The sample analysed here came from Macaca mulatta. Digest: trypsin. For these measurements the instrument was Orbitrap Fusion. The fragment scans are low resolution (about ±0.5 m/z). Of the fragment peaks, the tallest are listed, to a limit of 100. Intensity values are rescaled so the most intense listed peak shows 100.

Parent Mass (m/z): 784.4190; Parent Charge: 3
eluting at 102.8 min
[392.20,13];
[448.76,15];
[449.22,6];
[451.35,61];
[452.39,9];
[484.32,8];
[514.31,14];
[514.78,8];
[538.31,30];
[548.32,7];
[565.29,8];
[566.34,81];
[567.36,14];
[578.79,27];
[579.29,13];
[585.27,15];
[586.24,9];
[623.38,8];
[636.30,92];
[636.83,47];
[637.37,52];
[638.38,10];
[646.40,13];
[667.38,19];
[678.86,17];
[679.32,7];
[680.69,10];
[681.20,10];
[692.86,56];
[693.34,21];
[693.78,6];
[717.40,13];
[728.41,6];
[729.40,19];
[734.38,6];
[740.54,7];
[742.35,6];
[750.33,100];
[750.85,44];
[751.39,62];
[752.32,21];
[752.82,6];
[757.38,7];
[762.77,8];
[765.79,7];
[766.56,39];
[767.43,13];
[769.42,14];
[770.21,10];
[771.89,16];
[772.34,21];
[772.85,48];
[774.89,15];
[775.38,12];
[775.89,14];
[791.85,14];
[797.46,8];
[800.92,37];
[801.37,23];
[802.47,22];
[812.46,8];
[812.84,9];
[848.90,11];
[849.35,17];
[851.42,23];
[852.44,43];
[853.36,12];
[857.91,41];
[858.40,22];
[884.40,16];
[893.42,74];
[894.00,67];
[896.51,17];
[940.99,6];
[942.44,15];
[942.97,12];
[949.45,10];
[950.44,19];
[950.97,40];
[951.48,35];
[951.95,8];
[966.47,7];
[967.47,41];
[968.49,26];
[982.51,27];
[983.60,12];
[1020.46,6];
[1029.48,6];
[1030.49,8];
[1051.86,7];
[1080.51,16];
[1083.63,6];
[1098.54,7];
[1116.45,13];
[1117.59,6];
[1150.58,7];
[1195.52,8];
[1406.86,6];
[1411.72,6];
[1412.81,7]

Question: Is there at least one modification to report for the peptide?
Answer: Yes, namely a TMTpro tag on the N-terminus and a TMTpro tag on K15.

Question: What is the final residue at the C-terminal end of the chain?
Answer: Lysine (K).

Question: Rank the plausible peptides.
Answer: [TMTpro]-IIDHIMEDLDTNADK[TMTpro] - 99%

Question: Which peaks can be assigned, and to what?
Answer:
ion	m/z
b4(2+)	392.20
b5(2+)	448.76
y1	451.35
y1+i	452.39
y6(2+)	484.32
b6(2+) or b2-NH3	514.31
y2-H2O	548.32
y2	566.34
y2+i	567.36
b7(2+)	578.79
b8(2+)	636.30
y3	637.37
y3+i	638.38
b3	646.40
b9(2+)	692.86
y10(2+)	728.41
y4-NH3	734.38
b10(2+)	750.33
y4	751.39
y4+i	752.32
b11-H2O(2+)	791.85
b11(2+)	800.92
b12-H2O(2+)	848.90
y5	852.44
b12(2+)	857.91
b13-H2O(2+)	884.40
b13(2+)	893.42
b5	896.51
y6-H2O	949.45
y6-NH3	950.44
b14(2+)	950.97
y6	967.47
y6+i	968.49
y7	1080.51
y8	1195.52